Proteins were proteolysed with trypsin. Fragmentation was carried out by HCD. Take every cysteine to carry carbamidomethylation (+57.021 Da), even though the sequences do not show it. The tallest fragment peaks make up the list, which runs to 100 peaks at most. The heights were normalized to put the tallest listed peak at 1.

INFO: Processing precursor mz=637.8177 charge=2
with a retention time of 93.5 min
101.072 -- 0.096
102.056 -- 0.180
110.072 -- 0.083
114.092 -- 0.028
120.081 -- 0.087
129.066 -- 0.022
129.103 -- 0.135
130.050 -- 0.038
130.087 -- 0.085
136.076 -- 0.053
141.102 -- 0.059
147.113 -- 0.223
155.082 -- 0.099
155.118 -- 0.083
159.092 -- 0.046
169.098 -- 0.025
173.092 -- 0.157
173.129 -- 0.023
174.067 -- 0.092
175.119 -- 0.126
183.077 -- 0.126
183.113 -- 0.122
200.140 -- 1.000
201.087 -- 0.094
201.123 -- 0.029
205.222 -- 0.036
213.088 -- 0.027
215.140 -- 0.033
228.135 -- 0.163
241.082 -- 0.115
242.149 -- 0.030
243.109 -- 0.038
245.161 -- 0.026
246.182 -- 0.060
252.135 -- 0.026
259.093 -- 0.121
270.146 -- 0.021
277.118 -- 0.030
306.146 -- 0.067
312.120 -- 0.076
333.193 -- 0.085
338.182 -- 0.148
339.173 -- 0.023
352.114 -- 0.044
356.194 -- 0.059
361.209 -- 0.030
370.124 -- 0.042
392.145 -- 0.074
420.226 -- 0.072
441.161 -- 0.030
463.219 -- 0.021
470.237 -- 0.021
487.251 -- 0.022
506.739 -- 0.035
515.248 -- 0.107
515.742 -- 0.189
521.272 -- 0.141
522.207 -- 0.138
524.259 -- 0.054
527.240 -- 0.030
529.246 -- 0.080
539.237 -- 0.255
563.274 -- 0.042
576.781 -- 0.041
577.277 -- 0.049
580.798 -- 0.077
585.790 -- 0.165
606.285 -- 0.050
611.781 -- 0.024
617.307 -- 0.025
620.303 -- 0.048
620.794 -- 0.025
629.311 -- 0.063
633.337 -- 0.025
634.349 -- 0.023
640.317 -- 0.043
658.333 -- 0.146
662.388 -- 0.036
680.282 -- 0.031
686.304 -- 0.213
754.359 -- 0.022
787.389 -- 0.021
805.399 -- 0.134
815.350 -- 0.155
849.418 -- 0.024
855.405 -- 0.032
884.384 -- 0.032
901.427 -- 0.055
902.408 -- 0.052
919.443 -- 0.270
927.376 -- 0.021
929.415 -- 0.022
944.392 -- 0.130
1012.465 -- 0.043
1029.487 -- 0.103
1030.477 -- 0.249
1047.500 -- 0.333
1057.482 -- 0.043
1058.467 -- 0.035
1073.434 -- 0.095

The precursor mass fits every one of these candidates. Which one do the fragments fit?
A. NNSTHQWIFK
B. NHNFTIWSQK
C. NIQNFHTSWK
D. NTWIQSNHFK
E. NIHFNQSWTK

C
Compare the matched b and y ions: 3 for A, 2 for B, 16 for C, 2 for D and 7 for E.

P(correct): 99%
What each peak is: 101.072 imm Q | 110.072 imm H | 120.081 imm F | 129.103 y1-H2O | 130.087 y1-NH3 | 147.113 y1 | 159.092 imm W | 200.140 a2 | 228.135 b2 | 242.149 internal IQ | 243.109 internal QN | 333.193 y2 | 338.182 b3-H2O | 356.194 b3 | 420.226 y3 | 463.219 b8-NH3^2+ | 470.237 b4 | 515.248 y8-H2O^2+ | 515.742 y8-NH3^2+ | 521.272 y4 | 524.259 y8^2+ | 527.240 internal QNFH | 580.798 y9^2+ | 617.307 b5 | 629.311 prec-NH3^2+ | 640.317 y5-H2O | 658.333 y5 | 754.359 b6 | 787.389 y6-H2O | 805.399 y6 | 855.405 b7 | 901.427 y7-H2O | 902.408 y7-NH3 | 919.443 y7 | 1029.487 y8-H2O | 1030.477 y8-NH3 | 1047.500 y8